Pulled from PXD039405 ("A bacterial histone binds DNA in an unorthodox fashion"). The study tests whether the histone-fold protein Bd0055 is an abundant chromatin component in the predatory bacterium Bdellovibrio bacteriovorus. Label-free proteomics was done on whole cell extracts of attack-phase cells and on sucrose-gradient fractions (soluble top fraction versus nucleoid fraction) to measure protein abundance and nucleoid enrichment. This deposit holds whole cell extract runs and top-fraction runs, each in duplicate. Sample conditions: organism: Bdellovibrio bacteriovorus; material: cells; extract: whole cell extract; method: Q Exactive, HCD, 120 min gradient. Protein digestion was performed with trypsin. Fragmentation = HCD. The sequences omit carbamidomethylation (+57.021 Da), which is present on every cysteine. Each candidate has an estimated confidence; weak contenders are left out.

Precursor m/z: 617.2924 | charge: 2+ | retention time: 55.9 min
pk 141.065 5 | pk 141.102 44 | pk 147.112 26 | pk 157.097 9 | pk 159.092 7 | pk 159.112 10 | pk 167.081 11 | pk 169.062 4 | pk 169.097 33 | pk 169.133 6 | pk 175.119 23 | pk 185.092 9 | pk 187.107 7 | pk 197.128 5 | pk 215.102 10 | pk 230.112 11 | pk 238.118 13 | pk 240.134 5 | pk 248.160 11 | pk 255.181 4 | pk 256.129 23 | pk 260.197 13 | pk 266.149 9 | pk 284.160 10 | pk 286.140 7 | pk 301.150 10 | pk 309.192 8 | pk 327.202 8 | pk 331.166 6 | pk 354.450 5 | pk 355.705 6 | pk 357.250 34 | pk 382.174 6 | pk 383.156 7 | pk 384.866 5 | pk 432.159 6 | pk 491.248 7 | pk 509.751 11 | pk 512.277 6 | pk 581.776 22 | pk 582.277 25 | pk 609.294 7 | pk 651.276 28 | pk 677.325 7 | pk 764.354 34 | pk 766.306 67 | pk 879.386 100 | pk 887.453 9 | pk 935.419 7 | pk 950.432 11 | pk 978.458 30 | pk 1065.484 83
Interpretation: APSVLDCNETK, probability 99%
Modified residues: only the fixed ones
Elemental formula: C50H84N14O20S
Mass error: -0.4 ppm
Neutral mass: 1232.570 Da
Fragment ions: 141.102 a2, 147.112 y1, 157.097 int. PS-CO, 159.112 int. SV-CO, 167.081 int. PS-H2O, 169.097 b2, 185.092 int. PS, 187.107 int. SV, 238.118 b3-H2O, 248.160 y2, 256.129 b3, 266.149 int. PSV-H2O, 284.160 int. PSV, 491.248 y4, 581.776 y10 2+, 582.277 y10 2+ isotope, 651.276 y5, 766.306 y6, 879.386 y7, 978.458 y8, 1065.484 y9